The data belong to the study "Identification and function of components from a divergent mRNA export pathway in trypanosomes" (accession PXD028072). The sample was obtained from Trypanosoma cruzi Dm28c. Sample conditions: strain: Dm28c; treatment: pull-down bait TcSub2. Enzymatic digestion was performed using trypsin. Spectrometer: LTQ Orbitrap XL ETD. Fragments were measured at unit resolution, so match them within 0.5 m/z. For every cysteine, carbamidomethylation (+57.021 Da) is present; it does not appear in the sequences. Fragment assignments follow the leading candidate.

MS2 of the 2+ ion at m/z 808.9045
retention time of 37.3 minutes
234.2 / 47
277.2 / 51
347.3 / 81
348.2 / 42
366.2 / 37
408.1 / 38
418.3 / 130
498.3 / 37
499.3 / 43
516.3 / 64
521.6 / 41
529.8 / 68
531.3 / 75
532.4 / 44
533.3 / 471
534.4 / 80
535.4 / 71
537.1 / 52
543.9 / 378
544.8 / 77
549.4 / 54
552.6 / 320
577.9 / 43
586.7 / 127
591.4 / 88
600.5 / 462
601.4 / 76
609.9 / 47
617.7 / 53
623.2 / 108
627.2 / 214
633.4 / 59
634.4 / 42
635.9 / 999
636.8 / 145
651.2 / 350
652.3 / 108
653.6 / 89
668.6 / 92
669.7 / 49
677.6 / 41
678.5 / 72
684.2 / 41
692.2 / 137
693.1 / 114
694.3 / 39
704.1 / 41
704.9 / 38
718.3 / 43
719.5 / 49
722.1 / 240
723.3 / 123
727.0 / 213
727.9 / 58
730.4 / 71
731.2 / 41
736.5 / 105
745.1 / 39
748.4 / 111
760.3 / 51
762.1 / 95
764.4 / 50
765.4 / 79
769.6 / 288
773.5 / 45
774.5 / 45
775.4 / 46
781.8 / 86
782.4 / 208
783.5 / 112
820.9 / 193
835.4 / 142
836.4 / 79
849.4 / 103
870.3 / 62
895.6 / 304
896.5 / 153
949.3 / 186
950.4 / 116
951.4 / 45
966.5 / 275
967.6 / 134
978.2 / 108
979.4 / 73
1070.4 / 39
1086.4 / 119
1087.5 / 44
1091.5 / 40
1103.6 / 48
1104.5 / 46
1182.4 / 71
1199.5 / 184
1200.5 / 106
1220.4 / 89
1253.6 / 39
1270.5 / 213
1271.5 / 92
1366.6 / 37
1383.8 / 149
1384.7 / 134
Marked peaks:
ion	m/z
y2	234.2
y3	347.3
y4	418.3
y5	531.3
b10^2	543.9
y10^2	552.6
b11^2	600.5
y11^2	609.9
a6	623.2
b12^2	635.9
b6	651.2
b6 isotope	652.3
y12^2	653.6
b7	722.1
b7 isotope	723.3
y7-18	764.4
y7-17	765.4
y7	782.4
y7 isotope	783.5
b8	835.4
b8 isotope	836.4
y8	895.6
y8 isotope	896.5
b9	949.3
b9 isotope	950.4
y9	966.5
y9 isotope	967.6
b10	1086.4
b10 isotope	1087.5
y10	1103.6
b11-17	1182.4
b11	1199.5
b11 isotope	1200.5
b12-17	1253.6
b12	1270.5
b12 isotope	1271.5
b13-17	1366.6
b13	1383.8
b13 isotope	1384.7
Ranking: {"(-17.03)-QAESDHAINHLAISK": 0.99}
Modifications: cyclisation to pyroglutamate on the N-terminus
Theoretical neutral mass: 1615.7954 Da
Mass error: -0.6 ppm
Intensity explained: 57%
Cleavages seen: 11 of 14
From protein: 40S ribosomal protein S21 (TCDM_00667, V5BWF3)
Species: Trypanosoma cruzi